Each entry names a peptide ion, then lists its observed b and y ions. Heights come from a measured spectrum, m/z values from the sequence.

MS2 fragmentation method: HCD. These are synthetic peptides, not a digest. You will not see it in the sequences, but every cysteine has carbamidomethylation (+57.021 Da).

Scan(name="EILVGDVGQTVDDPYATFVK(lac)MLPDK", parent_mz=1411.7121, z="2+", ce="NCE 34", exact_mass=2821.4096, mz=[243.134, 356.218, 359.193, 803.433, 1481.771], I=[947, 766, 999, 349, 260], assignment=["b2", "b3", "y3", "y6", "y12"])

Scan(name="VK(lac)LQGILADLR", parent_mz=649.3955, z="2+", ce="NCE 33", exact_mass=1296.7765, mz=[175.119, 288.203, 294.179, 300.192, 403.230, 413.276, 474.267, 587.351, 598.356, 599.861, 700.435, 757.457, 885.515, 998.599, 1198.715], I=[139, 575, 15, 599, 48, 116, 65, 190, 19, 14, 71, 460, 546, 999, 33], assignment=["y1", "y2", "y5^2", "b2", "y3", "b3", "y4", "y5", "b5", "y10^2", "y6", "y7", "y8", "y9", "y10"])

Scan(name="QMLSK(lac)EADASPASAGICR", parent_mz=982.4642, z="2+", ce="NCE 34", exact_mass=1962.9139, mz=[175.119, 260.106, 373.190, 552.759, 752.857], I=[999, 37, 44, 71, 85], assignment=["y1", "b2", "b3", "y11^2", "y14^2"])

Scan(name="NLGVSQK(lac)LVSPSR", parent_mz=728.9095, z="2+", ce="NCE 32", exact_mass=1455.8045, mz=[175.119, 228.134, 262.151, 285.156, 359.204, 384.224, 446.236, 471.256, 493.785, 506.295, 537.301, 545.304, 586.835, 599.315, 615.346, 658.388, 671.888, 799.431, 858.504, 912.515, 986.563, 1073.595, 1172.663, 1229.685, 1342.769], I=[211, 999, 48, 657, 502, 138, 819, 26, 14, 4, 46, 390, 4, 24, 18, 462, 5, 27, 193, 47, 173, 884, 149, 507, 12], assignment=["y1", "b2", "y2", "b3", "y3", "b4", "y4", "b5", "y8^2", "b9^2", "y9^2", "y5", "y10^2", "b6", "y11^2", "y6", "y12^2", "b7", "y7", "b8", "y8", "y9", "y10", "y11", "y12"])

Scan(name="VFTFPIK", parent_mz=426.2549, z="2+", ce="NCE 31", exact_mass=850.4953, mz=[147.113, 247.144, 252.663, 260.197, 348.192, 357.250, 376.721, 504.318, 605.366, 705.397, 752.434], I=[229, 179, 3, 44, 36, 999, 16, 184, 758, 3, 438], assignment=["y1", "b2", "y4^2", "y2", "b3", "y3", "y6^2", "y4", "y5", "b6", "y6"])

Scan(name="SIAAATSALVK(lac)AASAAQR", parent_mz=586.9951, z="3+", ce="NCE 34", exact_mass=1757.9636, mz=[175.119, 201.123, 272.160, 303.178, 343.198, 374.215, 414.235, 437.741, 445.252, 515.282, 532.284, 543.314, 603.321, 614.351, 673.352, 674.358, 786.436, 874.474, 885.504, 973.543, 1086.627, 1157.664, 1244.696], I=[366, 439, 234, 84, 159, 612, 43, 110, 231, 74, 569, 57, 663, 45, 37, 999, 63, 744, 64, 349, 149, 64, 74], assignment=["y1", "b2", "b3", "y2", "b4", "y3", "b5", "y8^2", "y4", "b6", "y5", "b11^2", "y6", "b13^2", "b8", "y7", "b9", "y8", "b10", "y9", "y10", "y11", "y12"])

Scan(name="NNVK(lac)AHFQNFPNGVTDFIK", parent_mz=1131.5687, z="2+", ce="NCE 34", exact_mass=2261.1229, mz=[147.113, 229.093, 260.197, 328.162, 407.265, 522.292, 528.278, 599.315, 623.340, 736.374, 990.525, 1125.544, 1272.612], I=[999, 823, 467, 422, 224, 145, 222, 135, 246, 377, 305, 148, 260], assignment=["y1", "b2", "y2", "b3", "y3", "y4", "b4", "b5", "y5", "b6", "y9", "b9", "b10"])

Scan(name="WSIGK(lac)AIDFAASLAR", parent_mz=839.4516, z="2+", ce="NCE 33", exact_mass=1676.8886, mz=[175.119, 246.156, 274.119, 359.240, 387.203, 444.224, 446.272, 517.309, 581.301, 588.346, 644.340, 646.354, 715.377, 735.415, 850.442, 963.526, 1034.563, 1234.679, 1291.700, 1404.785, 1491.817], I=[245, 56, 278, 43, 21, 76, 102, 127, 14, 177, 44, 11, 30, 504, 671, 651, 999, 211, 815, 145, 118], assignment=["y1", "y2", "b2", "y3", "b3", "b4", "y4", "y5", "b10^2", "y6", "b5", "y12^2", "b6", "y7", "y8", "y9", "y10", "y11", "y12", "y13", "y14"])

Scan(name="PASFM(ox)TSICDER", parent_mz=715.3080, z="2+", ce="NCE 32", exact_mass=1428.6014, mz=[169.097, 175.119, 256.129, 304.162, 403.198, 419.188, 550.233, 692.303], I=[797, 591, 676, 999, 161, 86, 77, 51], assignment=["b2", "y1", "b3", "y2", "b4", "y3", "b5", "y5"])